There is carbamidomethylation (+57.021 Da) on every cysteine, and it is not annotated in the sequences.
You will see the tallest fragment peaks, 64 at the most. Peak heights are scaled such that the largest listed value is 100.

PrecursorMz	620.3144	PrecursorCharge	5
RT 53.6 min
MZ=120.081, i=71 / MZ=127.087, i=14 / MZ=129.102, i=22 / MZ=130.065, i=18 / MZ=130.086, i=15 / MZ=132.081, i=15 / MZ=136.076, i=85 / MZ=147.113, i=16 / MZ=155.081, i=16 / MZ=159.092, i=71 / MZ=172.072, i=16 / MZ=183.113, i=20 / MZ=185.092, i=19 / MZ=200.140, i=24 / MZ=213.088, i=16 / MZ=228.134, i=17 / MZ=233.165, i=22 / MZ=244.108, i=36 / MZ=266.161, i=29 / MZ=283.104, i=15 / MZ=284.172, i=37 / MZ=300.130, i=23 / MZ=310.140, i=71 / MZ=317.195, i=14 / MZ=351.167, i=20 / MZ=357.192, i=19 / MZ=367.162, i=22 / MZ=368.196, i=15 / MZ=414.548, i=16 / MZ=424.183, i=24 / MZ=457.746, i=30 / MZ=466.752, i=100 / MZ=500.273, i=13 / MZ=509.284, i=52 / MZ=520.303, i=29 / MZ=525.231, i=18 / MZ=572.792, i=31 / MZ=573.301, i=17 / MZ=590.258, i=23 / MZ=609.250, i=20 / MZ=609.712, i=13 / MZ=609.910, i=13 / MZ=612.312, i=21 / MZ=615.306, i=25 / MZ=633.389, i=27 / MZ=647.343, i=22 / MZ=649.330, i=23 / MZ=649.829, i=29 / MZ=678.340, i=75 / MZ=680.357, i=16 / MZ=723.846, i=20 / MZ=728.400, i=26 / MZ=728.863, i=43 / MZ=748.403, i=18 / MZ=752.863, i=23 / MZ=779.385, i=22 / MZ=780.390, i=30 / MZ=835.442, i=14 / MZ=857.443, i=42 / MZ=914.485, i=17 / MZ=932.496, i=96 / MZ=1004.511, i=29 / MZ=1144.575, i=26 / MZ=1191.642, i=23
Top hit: QVFKELEFLGWYTTGGPPDPSDIHVHK
P(correct): 0.99
Modifications: none
Formula: C145H209N35O41
Calculated monoisotopic mass: 3096.5345 Da
Protein match: COP9 signalosome complex subunit 6 (COPS6, Q7L5N1)
Residues: 114-140
Species: Homo sapiens
Peak assignments:
466.75,y8++
932.50,y8
136.08,imm(Y)
678.34,y13++
120.08,imm(F)
310.14,int(PPD)
159.09,imm(W)
728.86,y14++
857.44,b7-NH3
284.17,y2
244.11,int(GW)
572.79,y10++
457.75,y8-H2O++
1004.51,b8-NH3
649.83,y12++
520.30,y4
266.16,y2-H2O
633.39,y5
728.40,b6-NH3
1144.58,y10
200.14,a2
649.33,int(PSDIHV)
1191.64,b10
779.39,y15++
367.16,int(GPPD)
129.10,y1-H2O
612.31,y11-H2O++
609.25,int(PPDPSD)
357.19,b3-H2O
185.09,int(PS)
914.49,y8-H2O
228.13,b2
213.09,int(PD)
680.36,b11-H2O++
414.55,y11+++
155.08,int(GP)
147.11,y1
130.09,y1-NH3
835.44,y7
317.20,y5++
127.09,int(GP-CO)
500.27,int(KELE)

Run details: The sample under study is from Homo sapiens. Digested with trypsin. Method used for fragmentation: HCD.